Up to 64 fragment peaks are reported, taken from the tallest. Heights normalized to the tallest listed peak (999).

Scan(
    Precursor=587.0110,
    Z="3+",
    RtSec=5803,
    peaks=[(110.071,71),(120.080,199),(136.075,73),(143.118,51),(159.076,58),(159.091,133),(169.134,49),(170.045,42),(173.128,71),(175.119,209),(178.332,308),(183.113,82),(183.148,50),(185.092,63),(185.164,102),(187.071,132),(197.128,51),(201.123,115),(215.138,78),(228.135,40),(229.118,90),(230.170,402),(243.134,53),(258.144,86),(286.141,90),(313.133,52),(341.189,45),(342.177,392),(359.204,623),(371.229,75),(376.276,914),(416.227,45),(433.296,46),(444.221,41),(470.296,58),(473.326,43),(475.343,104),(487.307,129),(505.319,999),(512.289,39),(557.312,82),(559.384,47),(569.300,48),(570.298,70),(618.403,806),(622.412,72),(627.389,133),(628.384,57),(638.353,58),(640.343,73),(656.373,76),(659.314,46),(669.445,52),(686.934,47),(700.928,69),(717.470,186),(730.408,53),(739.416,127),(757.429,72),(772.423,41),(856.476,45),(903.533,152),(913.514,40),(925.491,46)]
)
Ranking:
1. WSGLLVTVGEVLEK(+229.16) - 99%
Chemical formula: C79[13C]4H136N17[15N]O23 | Mass error: -1.1 ppm | Bond coverage: 10 of 13 | From protein: Protein PRRC1 (PRRC1, Q96M27) | Residues: 389-402 | Species: Homo sapiens | Precursor neutral mass: 1758.011 Da | Order not shown by the fragments: W1-L4
What each peak is: int. GE-CO = 159.076, imm W = 159.091, int. VT-CO = 173.128, int. VT-H2O = 183.113, int. GE = 187.071, int. VT = 201.123, int. LE-CO = 215.138, int. EV = 229.118, tag ion = 230.170, int. LE = 243.134, int. SGL = 258.144, int. VGE = 286.141, b3-H2O = 313.133, int. SGLL = 371.229, y1 = 376.276, a4 = 416.227, b4 = 444.221, y2-H2O = 487.307, y2 = 505.319, b5 = 557.312, y3 = 618.403, a6 = 628.384, b6 = 656.373, y4 = 717.470, b7-H2O = 739.416, b7 = 757.429, y6 = 903.533, b9 = 913.514

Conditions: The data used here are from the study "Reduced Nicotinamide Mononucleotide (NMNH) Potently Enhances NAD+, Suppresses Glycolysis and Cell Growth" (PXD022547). Sample: Homo sapiens. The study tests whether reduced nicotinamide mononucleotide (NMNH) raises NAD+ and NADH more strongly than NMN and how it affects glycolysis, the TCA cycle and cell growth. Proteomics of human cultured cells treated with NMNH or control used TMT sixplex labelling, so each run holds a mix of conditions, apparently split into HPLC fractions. Sample conditions: material: cultured cells. Digestion: trypsin. Mass spectrometer: Orbitrap Fusion Lumos. Fragmentation method: HCD.